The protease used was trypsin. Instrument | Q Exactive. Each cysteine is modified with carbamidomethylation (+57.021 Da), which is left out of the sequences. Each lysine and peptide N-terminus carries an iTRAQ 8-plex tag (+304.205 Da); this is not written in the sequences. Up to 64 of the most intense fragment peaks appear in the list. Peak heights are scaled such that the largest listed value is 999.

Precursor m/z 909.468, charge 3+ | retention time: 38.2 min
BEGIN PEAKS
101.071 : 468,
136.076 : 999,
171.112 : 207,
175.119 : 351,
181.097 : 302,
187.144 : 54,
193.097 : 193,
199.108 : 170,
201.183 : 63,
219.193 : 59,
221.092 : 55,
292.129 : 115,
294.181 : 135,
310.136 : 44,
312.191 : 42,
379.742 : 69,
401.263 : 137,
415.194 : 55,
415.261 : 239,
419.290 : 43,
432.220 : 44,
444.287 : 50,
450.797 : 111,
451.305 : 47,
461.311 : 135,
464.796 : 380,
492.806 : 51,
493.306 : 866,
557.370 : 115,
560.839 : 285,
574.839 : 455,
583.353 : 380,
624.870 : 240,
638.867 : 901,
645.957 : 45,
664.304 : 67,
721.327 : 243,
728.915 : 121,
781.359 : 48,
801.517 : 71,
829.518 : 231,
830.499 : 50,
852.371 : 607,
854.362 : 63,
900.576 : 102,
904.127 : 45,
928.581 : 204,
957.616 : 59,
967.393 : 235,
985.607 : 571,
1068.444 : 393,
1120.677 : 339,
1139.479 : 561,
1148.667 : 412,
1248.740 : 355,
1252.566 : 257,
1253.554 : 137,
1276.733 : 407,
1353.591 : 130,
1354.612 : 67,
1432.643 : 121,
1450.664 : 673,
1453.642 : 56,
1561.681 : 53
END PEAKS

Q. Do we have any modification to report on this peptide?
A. No, none to report.

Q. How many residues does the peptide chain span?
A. A total of 22 residues.

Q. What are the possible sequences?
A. RIPSAVGYQPTLATDMGTMQER - very strong, 99%

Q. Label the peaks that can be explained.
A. 101.071 is Imm-Q; 136.076 is Imm-Y; 171.112 is int(AV); 175.119 is y1; 181.097 is int(PT-H2O); 193.097 is int(GY-CO); 199.108 is int(PT); 221.092 is int(GY); 292.129 is int(YQ); 294.181 is int(PTL-H2O); 312.191 is int(PTL); 379.742 is b4²⁺; 415.194 is y3-NH3; 415.261 is b5²⁺; 432.220 is y3; 461.311 is b1; 464.796 is b6²⁺; 493.306 is b7²⁺; 557.370 is b2-NH3; 574.839 is b8²⁺; 638.867 is b9²⁺; 664.304 is y5; 721.327 is y6; 728.915 is b11-H2O²⁺; 781.359 is y14-NH3²⁺; 801.517 is a5; 829.518 is b5; 852.371 is y7; 928.581 is b6; 957.616 is a7; 967.393 is y8; 985.607 is b7; 1068.444 is y9; 1120.677 is a8; 1139.479 is y10; 1148.667 is b8; 1248.740 is a9; 1252.566 is y11; 1276.733 is b9; 1432.643 is y13-H2O; 1450.664 is y13; 1561.681 is y14-NH3